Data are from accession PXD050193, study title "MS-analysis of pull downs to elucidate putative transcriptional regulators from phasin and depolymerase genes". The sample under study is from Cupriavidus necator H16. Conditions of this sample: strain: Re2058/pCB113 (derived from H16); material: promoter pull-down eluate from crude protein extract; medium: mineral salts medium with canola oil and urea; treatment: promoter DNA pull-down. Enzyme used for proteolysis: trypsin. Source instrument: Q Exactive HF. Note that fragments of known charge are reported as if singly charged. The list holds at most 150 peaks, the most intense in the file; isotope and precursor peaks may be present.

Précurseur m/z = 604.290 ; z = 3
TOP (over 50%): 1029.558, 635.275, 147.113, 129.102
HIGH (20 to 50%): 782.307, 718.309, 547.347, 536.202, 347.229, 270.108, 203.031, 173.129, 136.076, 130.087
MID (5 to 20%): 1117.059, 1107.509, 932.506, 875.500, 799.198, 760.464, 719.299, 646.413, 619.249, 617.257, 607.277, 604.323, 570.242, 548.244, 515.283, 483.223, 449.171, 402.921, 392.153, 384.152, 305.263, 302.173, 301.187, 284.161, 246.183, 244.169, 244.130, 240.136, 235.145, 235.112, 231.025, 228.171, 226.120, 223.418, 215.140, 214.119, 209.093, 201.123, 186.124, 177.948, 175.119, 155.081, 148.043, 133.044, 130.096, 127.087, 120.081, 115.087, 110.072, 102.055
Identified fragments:
147.11	y1
246.18	y2
347.23	y3
547.35	y5
646.41	y6
760.46	y7
932.51	y9
1029.56	y10
515.28	y10^2
244.13	b2
536.20	b4
635.28	b5
782.31	b6
129.10	y1-H2O
130.09	y1-NH3
228.17	y2-H2O
226.12	b2-H2O
617.26	b5-H2O
718.31	b6-CH4SO
607.28	a5
127.09	internal-PG-CO
155.08	internal-PG
173.13	internal-SI-CO
186.12	internal-NV-CO
201.12	internal-SI
214.12	internal-NV
215.14	internal-IT
270.11	internal-PGD
284.16	internal-SIT-H2O
302.17	internal-SIT
384.15	internal-PGDN
483.22	internal-PGDNV
102.06	immonium E
Shortlist:
1) DKEM(diox)VM(ox)PGDNVSITVK, 0.85
Theoretical neutral mass: 1809.8489 Da; From protein: Elongation factor Tu (tuf1, Q0K5Z9); Neutral mass: 1809.848 Da; Stretches of unproven order: D1-K2, E3-M4, G8-D9, S12-I13